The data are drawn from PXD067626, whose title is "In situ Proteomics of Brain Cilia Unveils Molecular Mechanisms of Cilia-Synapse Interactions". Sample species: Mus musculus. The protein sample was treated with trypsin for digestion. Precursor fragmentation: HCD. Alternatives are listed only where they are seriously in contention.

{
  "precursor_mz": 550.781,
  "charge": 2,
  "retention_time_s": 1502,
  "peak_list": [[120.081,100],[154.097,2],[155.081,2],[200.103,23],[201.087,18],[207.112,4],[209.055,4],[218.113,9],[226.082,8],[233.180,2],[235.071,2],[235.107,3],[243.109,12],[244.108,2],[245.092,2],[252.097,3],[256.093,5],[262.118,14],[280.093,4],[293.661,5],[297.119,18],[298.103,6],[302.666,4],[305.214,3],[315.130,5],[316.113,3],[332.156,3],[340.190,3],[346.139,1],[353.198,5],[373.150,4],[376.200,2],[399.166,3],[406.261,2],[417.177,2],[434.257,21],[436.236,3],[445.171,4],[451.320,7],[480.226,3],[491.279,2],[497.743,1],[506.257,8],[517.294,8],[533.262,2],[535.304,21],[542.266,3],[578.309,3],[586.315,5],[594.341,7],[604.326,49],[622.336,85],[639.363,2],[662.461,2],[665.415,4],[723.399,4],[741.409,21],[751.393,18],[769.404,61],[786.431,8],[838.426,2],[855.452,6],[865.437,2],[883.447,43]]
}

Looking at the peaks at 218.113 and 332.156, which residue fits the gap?
That is a gap of 114.043, so it matches asparagine (N) (residue mass 114.043).

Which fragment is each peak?
y_2+ +QA (218.113); y_3+ +N (332.156); b_1+ +[TMTpro]-E (434.257); b_2+ +T (535.304); b_3+ +S (622.336); b_4+ +F (769.404); b_5+ +N (883.447); y_2-H2O+ (200.103); y_2-NH3+ (201.087); y_3-NH3+ (315.130); b_2-H2O+ (517.294); b_3-H2O+ (604.326); b_4-H2O+ (751.393); b_5-H2O+ (865.437); a_1+ (406.261); a_3+ (594.341); a_4+ (741.409); a_5+ (855.452); parent-NH3++ (542.266); internal-SF-CO (207.112); internal-SF (235.107); internal-NQ (243.109); internal-FN (262.118); Imm-F (120.081); intact tag (305.214)

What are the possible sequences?
[TMTpro]-ETSFNQA, almost certain, 98%

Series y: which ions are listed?
y2 and y3.